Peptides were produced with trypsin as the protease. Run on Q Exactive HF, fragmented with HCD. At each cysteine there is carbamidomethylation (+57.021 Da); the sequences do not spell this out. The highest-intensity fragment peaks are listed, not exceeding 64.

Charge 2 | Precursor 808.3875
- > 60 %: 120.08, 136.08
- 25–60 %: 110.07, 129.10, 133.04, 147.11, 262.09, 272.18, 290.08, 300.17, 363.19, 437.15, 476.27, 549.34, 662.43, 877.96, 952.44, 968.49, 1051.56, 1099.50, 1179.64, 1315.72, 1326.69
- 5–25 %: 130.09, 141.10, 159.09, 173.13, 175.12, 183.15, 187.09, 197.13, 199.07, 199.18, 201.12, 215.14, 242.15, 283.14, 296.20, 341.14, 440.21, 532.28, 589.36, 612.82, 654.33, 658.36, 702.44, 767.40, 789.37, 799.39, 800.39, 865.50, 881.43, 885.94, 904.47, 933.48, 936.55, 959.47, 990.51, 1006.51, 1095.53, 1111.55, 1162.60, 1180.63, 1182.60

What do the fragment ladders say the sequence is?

Charge 2+ and m/z 808.3875 put the neutral mass of the precursor at 1614.760 Da.

y series | from C-terminus | start H2O + H+ (19.018):
y1 147.11: +128.09 = K
y3 363.19: +216.08 = tentatively D + T, or E + S, order unknown
y4 476.27: +113.08 = L/I
y5 589.36: +113.09 = L/I
y6 702.44: +113.08 = L/I
y7 865.50: +163.06 = Y
y8 936.55: +71.05 = A
y9 1051.56: +115.01 = D
y11 1326.69: +275.13 = tentatively F + Q, or K + M(+15.99), order unknown
End of the y ladder to MH+: 289.08 = tentatively C(+57.02) + E, order unknown

b series (read from the N-terminus; start 1.007, a proton):
b2 290.08: +289.07 = tentatively C(+57.02) + E, order unknown
b3 437.15: +147.07 = F

Across the two ladders, b 437.15 to the complement of y 1051.56: 128.07 = Q

The steps fix [gap 289.07]FQDAYLLL[gap 216.08]K, where a mass stands for residues that they leave open. L is written for L/I.

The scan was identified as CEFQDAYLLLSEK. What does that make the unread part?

- C(+57.02)E: calculated 289.073, observed 289.07
- SE: calculated 216.075, observed 216.08
Peptide mass: 1614.760 Da (calculated).

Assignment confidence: high
Fragment assignments:
y1: 147.11
y3: 363.19
y4: 476.27
y5: 589.36
y6: 702.44
y7: 865.50
y8: 936.55
y9: 1051.56
y10: 1179.64
y11: 1326.69
b2: 290.08
b3: 437.15
y1-H2O: 129.10
y1-NH3: 130.09
y10-NH3: 1162.60
a1: 133.04
a2: 262.09
precursor-H2O²⁺: 799.39
imm(F): 120.08
imm(Y): 136.08